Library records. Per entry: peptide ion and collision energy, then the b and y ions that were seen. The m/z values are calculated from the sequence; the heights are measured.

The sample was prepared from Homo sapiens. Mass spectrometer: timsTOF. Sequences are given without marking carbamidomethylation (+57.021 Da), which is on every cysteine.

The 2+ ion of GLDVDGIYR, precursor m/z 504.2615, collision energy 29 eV
- mass:286.1397; rel:22; id:b3
- mass:338.1823; rel:9; id:y2
- mass:385.2082; rel:8; id:b4
- mass:451.2664; rel:7; id:y3
- mass:500.2351; rel:6; id:b5
- mass:508.2878; rel:30; id:y4
- mass:623.3148; rel:100; id:y5
- mass:722.3832; rel:35; id:y6
- mass:837.4101; rel:89; id:y7

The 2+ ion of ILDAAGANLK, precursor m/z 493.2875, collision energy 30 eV
- mass:227.1754; rel:12; id:b2
- mass:260.1969; rel:13; id:y2
- mass:342.2024; rel:34; id:b3
- mass:374.2398; rel:26; id:y3
- mass:413.2395; rel:7; id:b4
- mass:445.2769; rel:9; id:y4
- mass:484.2766; rel:8; id:b5
- mass:502.2984; rel:20; id:y5
- mass:541.2980; rel:10; id:b6
- mass:573.3355; rel:41; id:y6
- mass:644.3726; rel:47; id:y7
- mass:759.3995; rel:100; id:y8
- mass:872.4836; rel:40; id:y9

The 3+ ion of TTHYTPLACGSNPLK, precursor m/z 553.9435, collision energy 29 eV
- mass:302.6399; rel:57; id:b5 2+
- mass:340.1616; rel:32; id:b3
- mass:351.1663; rel:69; id:b6 2+
- mass:357.2496; rel:35; id:y3
- mass:388.1920; rel:63; id:y7 2+
- mass:407.7083; rel:76; id:b7 2+
- mass:423.7105; rel:71; id:y8 2+
- mass:443.2269; rel:47; id:b8 2+
- mass:471.2926; rel:69; id:y4
- mass:480.2526; rel:43; id:y9 2+
- mass:503.2249; rel:61; id:b4
- mass:523.2422; rel:39; id:b9 2+
- mass:528.7789; rel:100; id:y10 2+
- mass:558.3246; rel:50; id:y5
- mass:604.2726; rel:61; id:b5
- mass:615.3461; rel:81; id:y6
- mass:660.8345; rel:42; id:y12 2+
- mass:701.3253; rel:21; id:b6
- mass:729.3639; rel:18; id:y13 2+
- mass:757.3588; rel:39; id:b14 2+
- mass:775.3767; rel:44; id:y7
- mass:814.4094; rel:52; id:b7
- mass:846.4138; rel:65; id:y8
- mass:885.4465; rel:24; id:b8
- mass:1056.5507; rel:20; id:y10

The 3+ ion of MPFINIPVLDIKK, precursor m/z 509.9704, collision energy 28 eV
- mass:308.7050; rel:75; id:y5 2+
- mass:388.2918; rel:75; id:y3
- mass:406.7657; rel:79; id:y7 2+
- mass:489.2530; rel:30; id:b4
- mass:503.3188; rel:77; id:y4
- mass:603.2960; rel:96; id:b5
- mass:616.4028; rel:34; id:y5
- mass:698.9318; rel:63; id:y12 2+
- mass:715.4713; rel:100; id:y6
- mass:716.3800; rel:25; id:b6
- mass:812.5240; rel:79; id:y7
- mass:912.5012; rel:61; id:b8
- mass:925.6081; rel:52; id:y8
- mass:1039.6510; rel:44; id:y9

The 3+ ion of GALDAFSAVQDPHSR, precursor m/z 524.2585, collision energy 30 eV
- mass:242.1499; rel:5; id:b3
- mass:248.6350; rel:6; id:y4 2+
- mass:262.1510; rel:7; id:y2
- mass:306.1484; rel:5; id:y5 2+
- mass:357.1768; rel:19; id:b4
- mass:370.1777; rel:5; id:y6 2+
- mass:399.2099; rel:9; id:y3
- mass:419.7119; rel:18; id:y7 2+
- mass:428.2140; rel:8; id:b5
- mass:455.2305; rel:17; id:y8 2+
- mass:496.2627; rel:100; id:y4
- mass:498.7465; rel:22; id:y9 2+
- mass:572.2807; rel:14; id:y10 2+
- mass:575.2824; rel:6; id:b6
- mass:607.7993; rel:4; id:y11 2+
- mass:611.2896; rel:57; id:y5
- mass:662.3144; rel:2; id:b7
- mass:665.3127; rel:13; id:y12 2+
- mass:721.8548; rel:6; id:y13 2+
- mass:733.3515; rel:3; id:b8
- mass:739.3482; rel:22; id:y6
- mass:757.3734; rel:1; id:y14 2+
- mass:832.4199; rel:2; id:b9
- mass:838.4166; rel:51; id:y7
- mass:909.4537; rel:14; id:y8
- mass:960.4785; rel:5; id:b10
- mass:996.4857; rel:32; id:y9
- mass:1143.5542; rel:2; id:y10
- mass:1329.6182; rel:3; id:y12

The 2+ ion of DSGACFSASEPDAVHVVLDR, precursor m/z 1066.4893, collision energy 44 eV
- mass:403.2299; rel:57; id:y3
- mass:502.2984; rel:98; id:y4
- mass:638.2239; rel:100; id:b6
- mass:796.2930; rel:98; id:b8
- mass:1249.6536; rel:85; id:y11
- mass:1494.7546; rel:54; id:y14

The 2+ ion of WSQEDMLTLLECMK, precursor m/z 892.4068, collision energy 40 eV
- mass:274.1186; rel:57; id:b2
- mass:402.1772; rel:39; id:b3
- mass:438.1839; rel:90; id:y3
- mass:531.2198; rel:39; id:b4
- mass:567.2265; rel:84; id:y4
- mass:646.2467; rel:25; id:b5
- mass:680.3106; rel:85; id:y5
- mass:777.2872; rel:80; id:b6
- mass:793.3947; rel:87; id:y6
- mass:890.3713; rel:32; id:b7
- mass:894.4423; rel:100; id:y7
- mass:991.4189; rel:32; id:b8
- mass:1007.5264; rel:85; id:y8
- mass:1104.5031; rel:20; id:b9
- mass:1138.5669; rel:20; id:y9
- mass:1217.5870; rel:26; id:b10
- mass:1253.5939; rel:37; id:y10
- mass:1346.6296; rel:26; id:b11
- mass:1382.6365; rel:47; id:y11
- mass:1510.6949; rel:24; id:y12
- mass:1597.7271; rel:25; id:y13

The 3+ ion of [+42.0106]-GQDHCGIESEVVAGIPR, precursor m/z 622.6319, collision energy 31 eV
- mass:272.1717; rel:50; id:y2
- mass:385.2558; rel:39; id:y3
- mass:442.2773; rel:57; id:y4
- mass:513.3143; rel:47; id:y5
- mass:513.7009; rel:71; id:b9 2+
- mass:578.2222; rel:94; id:b10 2+
- mass:612.3828; rel:100; id:y6
- mass:627.7564; rel:66; id:b11 2+
- mass:640.2144; rel:45; id:b5
- mass:697.2358; rel:21; id:b6
- mass:711.4512; rel:35; id:y7
- mass:762.3854; rel:49; id:y14 2+
- mass:810.3199; rel:68; id:b7
- mass:840.4938; rel:21; id:y8
- mass:927.5258; rel:63; id:y9
- mass:939.3625; rel:29; id:b8
- mass:1026.3945; rel:32; id:b9
- mass:1155.4371; rel:62; id:b10
- mass:1254.5055; rel:29; id:b11

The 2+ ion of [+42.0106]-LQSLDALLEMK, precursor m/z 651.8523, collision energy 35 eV
- mass:278.1533; rel:31; id:y2
- mass:284.1605; rel:36; id:b2
- mass:371.1925; rel:48; id:b3
- mass:407.1959; rel:36; id:y3
- mass:520.2800; rel:38; id:y4
- mass:599.3035; rel:33; id:b5
- mass:633.3640; rel:19; id:y5
- mass:670.3406; rel:71; id:b6
- mass:704.4011; rel:27; id:y6
- mass:819.4280; rel:21; id:y7
- mass:932.5121; rel:38; id:y8
- mass:1019.5442; rel:100; id:y9
- mass:1147.6028; rel:50; id:y10

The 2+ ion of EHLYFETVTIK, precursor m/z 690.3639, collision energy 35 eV
- mass:267.1088; rel:100; id:b2
- mass:361.2445; rel:58; id:y3
- mass:380.1928; rel:51; id:b3
- mass:460.3130; rel:72; id:y4
- mass:543.2562; rel:73; id:b4
- mass:561.3607; rel:78; id:y5
- mass:690.3246; rel:80; id:b5
- mass:690.4033; rel:15; id:y6
- mass:819.3672; rel:69; id:b6
- mass:837.4716; rel:88; id:y7
- mass:920.4149; rel:31; id:b7
- mass:1000.5350; rel:23; id:y8
- mass:1019.4833; rel:40; id:b8
- mass:1113.6190; rel:53; id:y9
- mass:1120.5310; rel:23; id:b9

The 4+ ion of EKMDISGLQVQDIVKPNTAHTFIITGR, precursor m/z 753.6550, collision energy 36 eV
- mass:258.1448; rel:20; id:b2
- mass:333.1881; rel:24; id:y3
- mass:389.1853; rel:38; id:b3
- mass:446.2722; rel:18; id:y4
- mass:472.7693; rel:55; id:y8 2+
- mass:504.2122; rel:17; id:b4
- mass:551.2841; rel:15; id:b10 2+
- mass:558.8116; rel:29; id:y10 2+
- mass:559.3562; rel:22; id:y5
- mass:615.8331; rel:30; id:y11 2+
- mass:617.2963; rel:17; id:b5
- mass:664.3595; rel:100; id:y12 2+
- mass:672.8268; rel:32; id:b12 2+
- mass:704.3284; rel:14; id:b6
- mass:706.4246; rel:61; id:y6
- mass:728.4070; rel:24; id:y13 2+
- mass:729.3689; rel:19; id:b13 2+
- mass:761.3498; rel:31; id:b7
- mass:777.9412; rel:62; id:y14 2+
- mass:807.4723; rel:22; id:y7
- mass:834.4832; rel:68; id:y15 2+
- mass:874.4339; rel:39; id:b8
- mass:891.9967; rel:19; id:y16 2+
- mass:944.5312; rel:25; id:y8
- mass:948.4984; rel:31; id:b17 2+
- mass:956.0260; rel:19; id:y17 2+
- mass:1002.4924; rel:14; id:b9
- mass:1005.5602; rel:30; id:y18 2+
- mass:1015.5684; rel:43; id:y9
- mass:1034.5408; rel:40; id:b19 2+
- mass:1069.5895; rel:14; id:y19 2+
- mass:1101.5609; rel:16; id:b10
- mass:1154.6422; rel:17; id:y21 2+
- mass:1229.6195; rel:11; id:b11
- mass:1327.7117; rel:15; id:y12

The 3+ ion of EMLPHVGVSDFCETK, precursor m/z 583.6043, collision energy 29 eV
- mass:248.1605; rel:78; id:y2
- mass:261.0904; rel:25; id:b2
- mass:374.1744; rel:21; id:b3
- mass:377.2031; rel:29; id:y3
- mass:443.6842; rel:76; id:y7 2+
- mass:537.2337; rel:69; id:y4
- mass:608.2861; rel:25; id:b5
- mass:639.7928; rel:44; id:y11 2+
- mass:684.3021; rel:35; id:y5
- mass:688.3192; rel:44; id:y12 2+
- mass:707.3545; rel:15; id:b6
- mass:744.8612; rel:33; id:y13 2+
- mass:764.3760; rel:32; id:b7
- mass:799.3291; rel:100; id:y6
- mass:863.4444; rel:31; id:b8
- mass:886.3611; rel:33; id:y7
- mass:985.4295; rel:34; id:y8
- mass:1042.4509; rel:57; id:y9
- mass:1141.5194; rel:15; id:y10
- mass:1278.5784; rel:19; id:y11